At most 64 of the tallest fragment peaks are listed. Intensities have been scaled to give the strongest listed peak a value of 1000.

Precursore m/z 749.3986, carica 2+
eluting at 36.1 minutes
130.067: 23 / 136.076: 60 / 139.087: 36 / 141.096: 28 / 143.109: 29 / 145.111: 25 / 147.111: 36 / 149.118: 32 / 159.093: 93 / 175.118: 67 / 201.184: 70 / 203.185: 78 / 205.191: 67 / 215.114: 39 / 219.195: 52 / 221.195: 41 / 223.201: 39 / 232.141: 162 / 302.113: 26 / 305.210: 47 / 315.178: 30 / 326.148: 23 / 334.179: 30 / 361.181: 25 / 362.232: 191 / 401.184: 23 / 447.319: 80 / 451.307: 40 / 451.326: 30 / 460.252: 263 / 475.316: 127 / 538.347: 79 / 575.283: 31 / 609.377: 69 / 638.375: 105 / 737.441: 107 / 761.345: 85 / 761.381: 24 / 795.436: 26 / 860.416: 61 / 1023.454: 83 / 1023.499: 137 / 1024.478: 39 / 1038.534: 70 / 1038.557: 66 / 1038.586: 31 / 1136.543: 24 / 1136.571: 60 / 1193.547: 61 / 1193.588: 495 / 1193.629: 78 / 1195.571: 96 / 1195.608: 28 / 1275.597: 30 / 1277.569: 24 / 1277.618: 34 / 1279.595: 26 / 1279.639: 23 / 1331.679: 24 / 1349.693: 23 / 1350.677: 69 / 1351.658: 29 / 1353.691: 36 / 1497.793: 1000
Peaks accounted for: 175.118 = y1, 232.141 = y2, 361.181 = y3, 460.252 = y4, 575.283 = y5, 761.345 = y6, 860.416 = y7, 1023.499 = y8, 1136.571 = y9, 362.232 = b1, 475.316 = b2, 638.375 = b3, 737.441 = b4, 1038.557 = b6, 215.114 = y2-NH3, 447.319 = a2, 1497.793 = parent, 136.076 = imm. Y, 159.093 = imm. W, 305.210 = cleaved tag
ID: [iTRAQ8plex]-GIYVWDVEGR
Estimated probability: 0.99
Modifications: an iTRAQ 8-plex tag on the N-terminus
Bond coverage: 9 of 9
Protein: Ornithine aminotransferase (OAT, A0ABI7WPD1)
Protein's organism: Felis catus
Precursor neutral mass: 1496.783 Da
Residues the ladder does not order: none

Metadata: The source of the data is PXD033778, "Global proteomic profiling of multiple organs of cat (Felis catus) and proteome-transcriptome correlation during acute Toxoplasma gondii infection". The biological material was derived from Felis catus. Sample details: time: 7 days post-infection. The proteins had been digested by trypsin. The instrument used was TripleTOF 5600.